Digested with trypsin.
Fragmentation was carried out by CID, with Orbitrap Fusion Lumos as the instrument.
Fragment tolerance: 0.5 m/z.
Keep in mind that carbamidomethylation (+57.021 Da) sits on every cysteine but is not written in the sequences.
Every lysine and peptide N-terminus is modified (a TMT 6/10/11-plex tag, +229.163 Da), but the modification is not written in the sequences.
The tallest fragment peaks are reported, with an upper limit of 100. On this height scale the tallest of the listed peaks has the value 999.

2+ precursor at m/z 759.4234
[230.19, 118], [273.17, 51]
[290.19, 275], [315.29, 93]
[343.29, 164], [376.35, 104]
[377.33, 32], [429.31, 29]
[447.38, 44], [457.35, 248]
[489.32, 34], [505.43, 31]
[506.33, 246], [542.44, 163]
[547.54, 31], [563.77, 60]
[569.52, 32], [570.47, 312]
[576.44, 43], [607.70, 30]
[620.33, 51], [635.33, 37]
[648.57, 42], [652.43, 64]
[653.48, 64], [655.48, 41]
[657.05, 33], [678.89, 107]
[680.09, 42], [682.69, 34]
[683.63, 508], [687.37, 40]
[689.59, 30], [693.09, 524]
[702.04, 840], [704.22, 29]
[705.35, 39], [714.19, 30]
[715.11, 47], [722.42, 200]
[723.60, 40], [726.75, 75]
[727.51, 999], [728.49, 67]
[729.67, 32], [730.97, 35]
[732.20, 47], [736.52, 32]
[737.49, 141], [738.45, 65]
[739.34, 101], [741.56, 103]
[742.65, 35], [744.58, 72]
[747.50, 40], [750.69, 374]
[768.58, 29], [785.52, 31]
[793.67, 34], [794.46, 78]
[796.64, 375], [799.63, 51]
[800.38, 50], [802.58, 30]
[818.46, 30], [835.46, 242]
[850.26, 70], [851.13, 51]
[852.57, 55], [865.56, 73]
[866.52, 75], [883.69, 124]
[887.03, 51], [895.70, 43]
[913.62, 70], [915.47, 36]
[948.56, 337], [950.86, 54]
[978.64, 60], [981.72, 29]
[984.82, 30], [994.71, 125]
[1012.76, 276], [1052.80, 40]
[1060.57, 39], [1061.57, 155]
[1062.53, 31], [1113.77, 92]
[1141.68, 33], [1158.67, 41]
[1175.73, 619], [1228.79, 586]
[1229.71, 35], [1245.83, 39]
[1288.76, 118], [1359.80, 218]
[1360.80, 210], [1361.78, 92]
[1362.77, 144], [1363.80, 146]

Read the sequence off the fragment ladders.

Neutral precursor mass: 1516.832 Da, from m/z 759.4234 at charge 2+.

The y ladder begins at 19.018 (water plus a proton) and is read from the C-terminus:
y2 290.19: +271.17 = a gap consistent with D + R
y4 506.33: +216.14 = a gap consistent with D + T, or E + S
y5 635.33: +129.00 = E
y6 722.42: +87.09 = S
y7 835.46: +113.04 = L/I
y8 948.56: +113.10 = L/I
y9 1061.57: +113.01 = L/I
y10 1175.73: +114.16 = N
Remainder from the last y ion to MH+: 342.11 = L/I with the terminal +229.16

Series: b; read from: N-terminus; start: a proton (1.007):
b1 343.29: +342.28 = L/I with the terminal +229.16
b2 457.35: +114.06 = N
b3 570.47: +113.12 = L/I
b4 683.63: +113.16 = L/I
b5 796.64: +113.01 = L/I
b6 883.69: +87.05 = S
b7 1012.76: +129.07 = E
b8 1113.77: +101.01 = T
b9 1228.79: +115.02 = D
From the end of the b ladder to the whole peptide (MH+, less water): 271.04 = a gap consistent with D + R

So far the sequence reads LNLLLSETD[271.17], with masses in place of the unread parts. Leu and Ile weigh the same, so both are written L.

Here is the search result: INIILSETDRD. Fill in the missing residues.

271.17: RD, 271.128 by calculation
Its calculated mass is 1516.830 Da, and the precursor gives 1516.832.

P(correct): 0.99
Identified fragments: 290.19: y2 | 506.33: y4 | 635.33: y5 | 722.42: y6 | 835.46: y7 | 948.56: y8 | 1061.57: y9 | 1175.73: y10 | 343.29: b1 | 457.35: b2 | 570.47: b3 | 683.63: b4 | 796.64: b5 | 883.69: b6 | 1012.76: b7 | 1113.77: b8 | 1228.79: b9 | 693.09: b10++ | 273.17: y2-NH3 | 489.32: y4-NH3 | 705.35: y6-NH3 | 818.46: y7-NH3 | 1158.67: y10-NH3 | 865.56: b6-H2O | 994.71: b7-H2O | 315.29: a1 | 429.31: a2 | 542.44: a3 | 655.48: a4 | 750.69: precursor-H2O++ | 723.60: y6 13C | 1062.53: y9 13C | 1229.71: b9 13C